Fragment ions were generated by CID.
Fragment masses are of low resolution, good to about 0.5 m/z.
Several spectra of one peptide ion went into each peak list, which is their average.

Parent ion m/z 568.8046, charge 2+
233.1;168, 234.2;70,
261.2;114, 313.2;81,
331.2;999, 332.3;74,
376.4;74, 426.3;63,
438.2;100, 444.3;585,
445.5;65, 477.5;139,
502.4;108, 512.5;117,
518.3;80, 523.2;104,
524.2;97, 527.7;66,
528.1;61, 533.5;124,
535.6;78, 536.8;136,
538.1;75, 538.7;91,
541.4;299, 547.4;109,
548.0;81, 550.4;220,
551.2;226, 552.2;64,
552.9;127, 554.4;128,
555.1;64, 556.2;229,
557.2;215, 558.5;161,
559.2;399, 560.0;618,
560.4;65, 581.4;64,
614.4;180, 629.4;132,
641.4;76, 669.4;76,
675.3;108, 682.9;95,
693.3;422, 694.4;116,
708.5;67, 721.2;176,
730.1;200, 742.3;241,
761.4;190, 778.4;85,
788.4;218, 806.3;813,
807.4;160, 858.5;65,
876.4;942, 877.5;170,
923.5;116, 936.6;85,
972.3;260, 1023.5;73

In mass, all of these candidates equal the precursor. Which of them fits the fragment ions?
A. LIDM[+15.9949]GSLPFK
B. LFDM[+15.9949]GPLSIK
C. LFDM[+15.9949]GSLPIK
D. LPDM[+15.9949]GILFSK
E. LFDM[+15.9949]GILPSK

Final answer: E, LFDM[+15.9949]GILPSK. Match counts for b and y ions: 2 for A, 10 for B, 10 for C, 4 for D and 14 for E.

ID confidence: 0.99
Assignments:
| m/z | ion |
|---|---|
| 331.2 | y3 |
| 876.4 | y8 |
| 806.3 | b7 |
| 560.0 | precursor-H2O++ |
| 444.3 | y4 |
| 693.3 | b6 |
| 788.4 | b7-H2O |
| 761.4 | y7 |
| 614.4 | y6 |
| 877.5 | y8 isotope |
| 233.1 | a2 |
| 807.4 | b7 isotope |
| 512.5 | y9++ |
| 694.4 | b6 isotope |
| 261.2 | b2 |
| 675.3 | b6-H2O |
| 523.2 | b4 |
| 778.4 | a7 |
| 313.2 | y3-H2O |
| 1023.5 | y9 |
| 858.5 | y8-H2O |
| 426.3 | y4-H2O |